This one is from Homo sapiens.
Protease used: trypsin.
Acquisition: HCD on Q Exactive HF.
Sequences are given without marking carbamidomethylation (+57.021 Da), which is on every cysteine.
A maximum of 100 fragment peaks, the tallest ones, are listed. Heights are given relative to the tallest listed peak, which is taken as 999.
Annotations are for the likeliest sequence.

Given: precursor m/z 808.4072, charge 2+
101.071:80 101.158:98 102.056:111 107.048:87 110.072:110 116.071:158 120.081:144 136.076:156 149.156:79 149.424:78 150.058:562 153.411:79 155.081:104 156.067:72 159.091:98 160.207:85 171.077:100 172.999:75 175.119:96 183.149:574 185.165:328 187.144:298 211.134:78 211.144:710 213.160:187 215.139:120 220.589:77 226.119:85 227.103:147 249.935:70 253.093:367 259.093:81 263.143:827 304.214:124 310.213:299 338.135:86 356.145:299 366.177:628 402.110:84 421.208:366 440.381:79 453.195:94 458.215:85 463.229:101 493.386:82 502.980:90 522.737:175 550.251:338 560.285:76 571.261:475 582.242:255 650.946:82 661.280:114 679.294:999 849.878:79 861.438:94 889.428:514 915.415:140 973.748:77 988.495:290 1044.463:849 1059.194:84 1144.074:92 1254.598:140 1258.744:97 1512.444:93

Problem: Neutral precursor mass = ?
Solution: It comes to 1614.800 Da, via (m/z − 1.00728) × 2.

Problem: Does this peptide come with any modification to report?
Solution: No, there is none to report.

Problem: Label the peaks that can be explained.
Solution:
mz,ion
102.056,imm. E
110.072,imm. H
150.058,y1
253.093,b2
263.143,y2
310.213,internal-PLV
338.135,internal-PEE-H2O
356.145,internal-PEE
366.177,b3
421.208,internal-PPPE
453.195,internal-PPEE
458.215,b8++
463.229,b4
522.737,b9++
550.251,internal-PPPEE
560.285,b5
571.261,b10++
582.242,internal-PPEEE
679.294,internal-PPPEEE
915.415,b8
1044.463,b9
1254.598,b11

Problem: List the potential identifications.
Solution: DHLPPPEEEPLVLM (confidence 99%)

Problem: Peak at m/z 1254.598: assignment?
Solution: The ion b11 accounts for m/z 1254.598: the first 11 residues (DHLPPPEEEPL), charge 1+.